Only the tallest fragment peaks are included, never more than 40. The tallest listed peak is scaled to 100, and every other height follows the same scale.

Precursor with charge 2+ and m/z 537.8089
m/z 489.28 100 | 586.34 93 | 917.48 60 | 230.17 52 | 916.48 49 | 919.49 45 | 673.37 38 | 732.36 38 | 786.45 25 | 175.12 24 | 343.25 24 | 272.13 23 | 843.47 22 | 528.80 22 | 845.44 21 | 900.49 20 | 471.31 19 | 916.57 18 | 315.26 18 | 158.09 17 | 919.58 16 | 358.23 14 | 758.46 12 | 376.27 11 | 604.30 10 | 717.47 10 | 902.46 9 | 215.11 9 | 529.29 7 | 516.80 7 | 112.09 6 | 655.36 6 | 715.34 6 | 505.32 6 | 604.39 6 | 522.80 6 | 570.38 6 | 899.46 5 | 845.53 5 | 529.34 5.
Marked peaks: y1 = 175.12, y5 = 489.28, y6 = 604.30, y7 = 732.36, b1 = 343.25, b2 = 471.31, b3 = 586.34, b4 = 673.37, b5 = 786.45, b6 = 843.47, b7 = 900.49, y1-NH3 = 158.09, y2-NH3 = 215.11, y3-NH3 = 272.13, y7-NH3 = 715.34, b4-H2O = 655.36, a1 = 315.26, a5 = 758.46, parent-H2O++ = 528.80, parent-NH3++ = 529.29, immonium R-NH3 = 112.09, cleaved tag = 230.17
Peptide matches:
  (tmt)-IQDSLGGR - near certain
Modifications: a TMT 6/10/11-plex tag on the N-terminus; Bond coverage: 7 of 7; Precursor neutral mass: 1073.603 Da; Stretches of unproven order: none

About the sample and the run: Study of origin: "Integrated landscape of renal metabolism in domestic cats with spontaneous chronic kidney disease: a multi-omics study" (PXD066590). Sample: Felis catus. Experimental condition: material: kidney cortex. The enzyme used for digestion was trypsin. The mass spectrometer was Orbitrap Fusion Lumos.